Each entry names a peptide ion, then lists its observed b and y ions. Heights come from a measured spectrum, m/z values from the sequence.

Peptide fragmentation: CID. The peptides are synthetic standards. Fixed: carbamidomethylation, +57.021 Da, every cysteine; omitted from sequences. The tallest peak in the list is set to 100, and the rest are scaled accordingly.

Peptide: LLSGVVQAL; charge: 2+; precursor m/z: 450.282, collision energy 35
132.102 : 7 y1 | 203.139 : 11 y2 | 227.175 : 10 b2 | 314.207 : 12 b3 | 331.198 : 29 y3 | 371.229 : 98 b4 | 430.266 : 100 y4 | 470.297 : 85 b5 | 529.334 : 1 y5 | 569.366 : 37 b6
586.356 : 2 y6 | 673.388 : 12 y7 | 697.424 : 24 b7 | 768.461 : 37 b8 | 786.472 : 1 y8

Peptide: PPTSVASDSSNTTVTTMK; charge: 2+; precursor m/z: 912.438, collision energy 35
278.153 : 10 y2 | 296.160 : 6 b3 | 379.201 : 17 y3 | 383.193 : 11 b4 | 480.249 : 62 y4 | 482.261 : 23 b5 | 535.263 : 11 y10^2+ | 553.298 : 26 b6 | 579.317 : 15 y5 | 592.777 : 6 y11^2+
636.293 : 4 y12^2+ | 640.330 : 20 b7 | 680.365 : 21 y6 | 721.346 : 2 y14^2+ | 755.357 : 100 b8 | 764.862 : 19 y15^2+ | 781.412 : 12 y7 | 815.385 : 5 y16^2+ | 842.389 : 10 b9 | 863.912 : 60 y17^2+
895.455 : 68 y8 | 929.421 : 7 b10 | 982.487 : 17 y9 | 1043.464 : 11 b11 | 1069.519 : 99 y10 | 1144.512 : 11 b12 | 1184.546 : 32 y11 | 1245.559 : 11 b13 | 1271.578 : 64 y12 | 1342.615 : 82 y13
1344.628 : 30 b14 | 1441.684 : 10 y14 | 1445.675 : 11 b15 | 1528.716 : 18 y15 | 1546.723 : 4 b16 | 1629.764 : 7 y16 | 1677.764 : 5 b17

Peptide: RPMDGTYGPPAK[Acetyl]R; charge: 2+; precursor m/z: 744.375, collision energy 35
254.161 : 2 b2 | 345.224 : 2 y2 | 385.202 : 7 b3 | 411.184 : 6 b7^2+ | 416.262 : 2 y3 | 466.253 : 2 y8^2+ | 494.764 : 2 y9^2+ | 500.229 : 78 b4 | 513.314 : 1 y4 | 536.748 : 1 b10^2+
557.250 : 2 b5 | 610.367 : 8 y5 | 617.798 : 2 y11^2+ | 657.319 : 8 b12^2+ | 658.298 : 2 b6 | 666.324 : 7 y12^2+ | 667.389 : 5 y6 | 821.361 : 7 b7 | 830.452 : 4 y7 | 878.383 : 13 b8
931.500 : 1 y8 | 988.521 : 100 y9 | 1072.488 : 1 b10 | 1103.548 : 5 y10 | 1143.525 : 11 b11 | 1234.589 : 6 y11 | 1313.631 : 14 b12 | 1331.641 : 8 y12

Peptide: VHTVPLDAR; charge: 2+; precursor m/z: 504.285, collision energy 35
175.119 : 3 y1 | 237.135 : 59 b2 | 246.156 : 73 y2 | 338.182 : 14 b3 | 437.251 : 16 b4 | 454.751 : 23 y8^2+ | 571.320 : 47 y5 | 670.388 : 21 y6 | 762.414 : 46 b7 | 771.436 : 100 y7